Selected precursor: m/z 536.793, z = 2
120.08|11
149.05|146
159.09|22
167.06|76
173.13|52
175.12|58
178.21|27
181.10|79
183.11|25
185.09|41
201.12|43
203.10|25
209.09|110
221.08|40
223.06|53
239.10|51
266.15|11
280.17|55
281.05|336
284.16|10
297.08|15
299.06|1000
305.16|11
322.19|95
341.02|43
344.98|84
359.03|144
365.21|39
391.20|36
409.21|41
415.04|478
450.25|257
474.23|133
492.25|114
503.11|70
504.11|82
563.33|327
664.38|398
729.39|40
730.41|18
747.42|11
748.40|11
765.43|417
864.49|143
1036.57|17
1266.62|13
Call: [Gln->pyro-Glu]-QPVTTIQFR (confidence 99%)
Formula: C49H77N13O14
Cleavages seen: 7 of 8
Taxon: Trichoplusia ni
Observed mass: 1071.571 Da
Order not shown by the fragments: Q1-P2
Ions assigned: y1 +R 175.12 | y2 +F 322.19 | y3 +Q 450.25 | y4 +I 563.33 | y5 +T 664.38 | y6 +T 765.43 | y7 +V 864.49 | b2 +[Gln->pyro-Glu]-QP 209.09 | b4 +VT 409.21 | y2-NH3 305.16 | y6-H2O 747.42 | y6-NH3 748.40 | b4-H2O 391.20 | b5-H2O 492.25 | a2 181.10 | a3 280.17 | int VT-CO 173.13 | int VT-H2O 183.11 | int TT-H2O 185.09 | int VT 201.12 | int TT 203.10 | imm(F) 120.08

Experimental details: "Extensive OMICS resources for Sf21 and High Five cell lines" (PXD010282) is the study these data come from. Organisms in this study: Spodoptera frugiperda and Trichoplusia ni. Recorded for this sample: strain: High Five; material: cells; extract: tryptic peptides, high pH reversed-phase prefractionated; method: MaxQuant Andromeda peak list, HCD FTMS. Peptides were produced with trypsin as the protease. Fragment m/z values are singly charged equivalents where a charge could be assigned, and as recorded otherwise.